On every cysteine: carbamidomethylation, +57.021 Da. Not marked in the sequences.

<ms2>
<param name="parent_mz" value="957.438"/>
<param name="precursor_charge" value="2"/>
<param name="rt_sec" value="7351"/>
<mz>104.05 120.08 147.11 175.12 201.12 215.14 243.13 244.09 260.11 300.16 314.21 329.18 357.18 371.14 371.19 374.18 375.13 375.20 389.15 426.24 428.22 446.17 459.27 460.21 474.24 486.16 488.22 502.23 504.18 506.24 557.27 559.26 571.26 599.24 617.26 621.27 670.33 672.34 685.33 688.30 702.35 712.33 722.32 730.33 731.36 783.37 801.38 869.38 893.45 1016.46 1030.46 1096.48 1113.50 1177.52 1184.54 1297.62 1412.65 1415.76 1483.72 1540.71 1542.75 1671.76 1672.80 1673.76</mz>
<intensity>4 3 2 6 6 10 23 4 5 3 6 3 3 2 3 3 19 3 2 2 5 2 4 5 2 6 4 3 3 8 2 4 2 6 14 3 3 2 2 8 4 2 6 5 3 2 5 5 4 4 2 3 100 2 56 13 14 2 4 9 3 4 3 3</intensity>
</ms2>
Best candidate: LEMGADIAPFFTDMAER
Match confidence: secure, 99%
Theoretical neutral mass: 1912.8699 Da
Share of listed intensity explained: 76%
Neutral mass: 1912.861 Da
Order not fixed by the main ion series: L1-E2, G4-A5, A15-E16
Ion assignments: 175.12 -> y1, 375.20 -> y3, 506.24 -> y4, 621.27 -> y5, 722.32 -> y6, 869.38 -> y7, 1016.46 -> y8, 1113.50 -> y9, 1184.54 -> y10, 1297.62 -> y11, 1412.65 -> y12, 1540.71 -> y14, 1671.76 -> y15, 243.13 -> b2, 374.18 -> b3, 502.23 -> b5, 617.26 -> b6, 730.33 -> b7, 801.38 -> b8, 1096.48 -> y9-NH3, 712.33 -> b7-H2O, 783.37 -> b8-H2O, 215.14 -> a2, 474.24 -> a5, 244.09 -> internal GAD, 260.11 -> internal MGA, 300.16 -> internal ADI, 357.18 -> internal GADI, 371.19 -> internal ADIA, 375.13 -> internal MGAD, 389.15 -> internal EMGA, 104.05 -> immonium M, 120.08 -> immonium F

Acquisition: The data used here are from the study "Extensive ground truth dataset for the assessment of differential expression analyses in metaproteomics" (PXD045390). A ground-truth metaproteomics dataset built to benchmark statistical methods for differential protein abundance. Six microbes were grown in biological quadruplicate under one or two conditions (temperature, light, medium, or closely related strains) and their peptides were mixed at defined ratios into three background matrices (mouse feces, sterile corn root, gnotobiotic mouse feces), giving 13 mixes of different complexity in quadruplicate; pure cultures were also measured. FASP (pure cultures, matrix 1) or S-Trap (matrices 2, 3) lysis and tryptic digestion, C18 desalting; peptides mixed at defined ratios; 1 µg on 75 cm C18 nanoLC, 140 min gradient, Orbitrap Exploris 480 DDA top15. Proteolytic enzyme: trypsin. Mass spectrometer: Orbitrap Exploris 480. Fragmentation method: HCD.